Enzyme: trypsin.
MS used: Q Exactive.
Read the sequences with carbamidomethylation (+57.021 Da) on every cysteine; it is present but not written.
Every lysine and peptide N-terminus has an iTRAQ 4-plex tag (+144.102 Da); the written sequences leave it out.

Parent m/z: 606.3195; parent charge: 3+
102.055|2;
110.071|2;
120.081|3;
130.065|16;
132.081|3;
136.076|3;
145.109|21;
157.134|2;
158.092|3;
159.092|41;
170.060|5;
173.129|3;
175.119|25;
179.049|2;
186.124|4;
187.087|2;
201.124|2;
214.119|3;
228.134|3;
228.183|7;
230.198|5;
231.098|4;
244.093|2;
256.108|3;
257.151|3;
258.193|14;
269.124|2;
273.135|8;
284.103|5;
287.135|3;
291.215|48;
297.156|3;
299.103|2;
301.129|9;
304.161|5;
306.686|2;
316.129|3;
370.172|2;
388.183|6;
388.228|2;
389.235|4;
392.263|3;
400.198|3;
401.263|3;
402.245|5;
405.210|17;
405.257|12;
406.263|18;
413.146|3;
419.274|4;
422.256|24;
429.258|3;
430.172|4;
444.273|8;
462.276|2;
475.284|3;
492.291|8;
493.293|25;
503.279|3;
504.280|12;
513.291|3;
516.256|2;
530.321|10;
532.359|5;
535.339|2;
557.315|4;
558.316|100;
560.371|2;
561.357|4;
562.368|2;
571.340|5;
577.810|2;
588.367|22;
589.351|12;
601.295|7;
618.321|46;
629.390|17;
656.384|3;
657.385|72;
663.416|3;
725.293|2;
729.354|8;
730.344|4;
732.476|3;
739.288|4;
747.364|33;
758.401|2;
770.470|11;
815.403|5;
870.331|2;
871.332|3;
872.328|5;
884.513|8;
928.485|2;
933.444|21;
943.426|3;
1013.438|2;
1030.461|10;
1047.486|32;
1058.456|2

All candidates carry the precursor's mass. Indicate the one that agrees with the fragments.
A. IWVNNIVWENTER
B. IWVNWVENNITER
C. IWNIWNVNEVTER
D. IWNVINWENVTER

Best fit: D
Series b and y, matched ions: 8 for A, 6 for B, 8 for C and 14 for D.

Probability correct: 0.99
Ion assignments: 102.055 -> immonium E, 145.109 -> intact tag, 158.092 -> y1-17, 159.092 -> immonium W, 173.129 -> int. VT-28, 175.119 -> y1, 186.124 -> int. NV-28, 201.124 -> int. VT, 214.119 -> int. NV, 228.134 -> int. IN, 230.198 -> a1, 231.098 -> int. TE, 244.093 -> int. EN, 258.193 -> b1, 273.135 -> int. WN-28, 287.135 -> y2-17, 301.129 -> int. WN, 304.161 -> y2, 316.129 -> int. WE, 388.183 -> y3-17, 400.198 -> int. WNV, 405.210 -> y3, 430.172 -> int. NWE, 444.273 -> b2, 504.280 -> y4, 530.321 -> a3, 558.316 -> b3, 601.295 -> y5-17, 618.321 -> y5, 629.390 -> a4, 657.385 -> b4, 729.354 -> y6-18, 730.344 -> y6-17, 747.364 -> y6, 770.470 -> b5, 884.513 -> b6, 933.444 -> y7, 1030.461 -> y8-17, 1047.486 -> y8